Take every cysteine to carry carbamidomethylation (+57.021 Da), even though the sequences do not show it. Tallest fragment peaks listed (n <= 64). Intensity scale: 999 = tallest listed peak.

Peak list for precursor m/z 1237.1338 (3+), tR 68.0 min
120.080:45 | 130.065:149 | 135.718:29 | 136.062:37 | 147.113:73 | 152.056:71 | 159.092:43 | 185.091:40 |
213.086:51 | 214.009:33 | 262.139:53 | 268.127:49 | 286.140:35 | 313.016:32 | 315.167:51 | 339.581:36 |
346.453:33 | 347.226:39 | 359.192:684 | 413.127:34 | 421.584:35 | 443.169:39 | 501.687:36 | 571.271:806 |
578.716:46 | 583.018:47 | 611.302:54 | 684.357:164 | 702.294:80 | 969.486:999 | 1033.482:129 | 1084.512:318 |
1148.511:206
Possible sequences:
  AKDEEEAFLDWS[+79.9663]DDDDDDDDGFDPSTLPDPDK	probable, 90%
PTMs: phosphorylation on S12 | Formula: C153H214N35O71P | Error: -4.1 ppm | Explained intensity: 84% | Bonds covered: 11 of 31 | Stretches of unproven order: A1-D3, A7-L9, W11-F22, P24-T26, P28-D29
What each peak is:
120.080:45 = immonium F | 130.065:149 = unknown | 135.718:29 = unknown | 136.062:37 = unknown | 147.113:73 = y1 | 152.056:71 = unknown | 159.092:43 = immonium W | 185.091:40 = int PS |
213.086:51 = int DP | 214.009:33 = unknown | 262.139:53 = y2 | 268.127:49 = unknown | 286.140:35 = y5++ | 313.016:32 = unknown | 315.167:51 = b3 | 339.581:36 = unknown |
346.453:33 = unknown | 347.226:39 = unknown | 359.192:684 = y3 | 413.127:34 = unknown | 421.584:35 = unknown | 443.169:39 = unknown | 501.687:36 = unknown | 571.271:806 = y5 |
578.716:46 = unknown | 583.018:47 = unknown | 611.302:54 = int PSTLPD | 684.357:164 = y6 | 702.294:80 = b6 | 969.486:999 = y9 | 1033.482:129 = b9 | 1084.512:318 = y10 |
1148.511:206 = b10

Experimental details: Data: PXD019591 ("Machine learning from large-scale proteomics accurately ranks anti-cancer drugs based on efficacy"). organism=Homo sapiens. Recorded for this sample: material: cancer cell line. The peptides come from proteins digested with trypsin. Spectra were acquired on Q Exactive Plus.